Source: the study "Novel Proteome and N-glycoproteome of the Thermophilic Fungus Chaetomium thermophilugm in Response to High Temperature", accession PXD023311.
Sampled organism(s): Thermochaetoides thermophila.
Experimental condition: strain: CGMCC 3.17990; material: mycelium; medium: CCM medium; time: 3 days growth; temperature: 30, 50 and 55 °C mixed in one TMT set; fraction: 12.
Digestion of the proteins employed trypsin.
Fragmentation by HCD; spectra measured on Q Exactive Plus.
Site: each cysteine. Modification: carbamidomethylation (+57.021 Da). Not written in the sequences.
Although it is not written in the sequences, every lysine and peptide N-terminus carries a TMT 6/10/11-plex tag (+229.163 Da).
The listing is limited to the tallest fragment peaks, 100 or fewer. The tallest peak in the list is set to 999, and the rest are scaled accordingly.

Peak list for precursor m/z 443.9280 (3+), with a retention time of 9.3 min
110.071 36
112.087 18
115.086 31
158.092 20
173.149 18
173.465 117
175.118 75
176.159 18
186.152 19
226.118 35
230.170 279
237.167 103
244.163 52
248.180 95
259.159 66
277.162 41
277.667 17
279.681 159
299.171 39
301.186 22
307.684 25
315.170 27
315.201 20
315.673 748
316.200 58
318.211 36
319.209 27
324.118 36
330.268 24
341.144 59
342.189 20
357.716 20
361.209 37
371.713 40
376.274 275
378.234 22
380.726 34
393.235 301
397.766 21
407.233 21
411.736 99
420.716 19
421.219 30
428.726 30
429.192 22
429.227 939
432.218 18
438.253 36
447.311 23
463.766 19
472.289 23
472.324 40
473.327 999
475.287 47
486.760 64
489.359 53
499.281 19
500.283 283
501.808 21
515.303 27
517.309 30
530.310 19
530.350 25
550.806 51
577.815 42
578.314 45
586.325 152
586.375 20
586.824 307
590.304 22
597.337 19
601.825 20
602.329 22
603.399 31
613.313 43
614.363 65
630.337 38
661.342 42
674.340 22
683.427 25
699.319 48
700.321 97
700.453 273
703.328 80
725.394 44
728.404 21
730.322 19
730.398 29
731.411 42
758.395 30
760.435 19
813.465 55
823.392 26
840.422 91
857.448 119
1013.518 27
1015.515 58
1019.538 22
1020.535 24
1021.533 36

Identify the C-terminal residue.
That is lysine (K).

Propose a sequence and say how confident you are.
MRPQDPK
Est. probability: 95%
Other possibilities: none in contention

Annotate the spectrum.
y1 at 376.274, y2 at 473.327, y2^2 at 237.167, y5 at 813.465, y5^2 at 407.233, b1 at 361.209, b2 at 517.309, b2^2 at 259.159, b3 at 614.363, b3^2 at 307.684, b4^2 at 371.713, b5 at 857.448, b5^2 at 429.227, b2-NH3 at 500.283, b3-NH3 at 597.337, b3-NH3^2 at 299.171, b4-NH3 at 725.394, b5-NH3 at 840.422, b5-NH3^2 at 420.716, parent-NH3^3 at 438.253, int. PQ at 226.118, int. PQD at 341.144, imm(R-NH3) at 112.087, whole tag at 230.170

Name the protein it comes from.
hydroxyacylglutathione hydrolase (CTHT_0066070, G0SGE8, Chaetomium thermophilum), residues 225 to 231.

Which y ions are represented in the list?
y1, y2 and y5.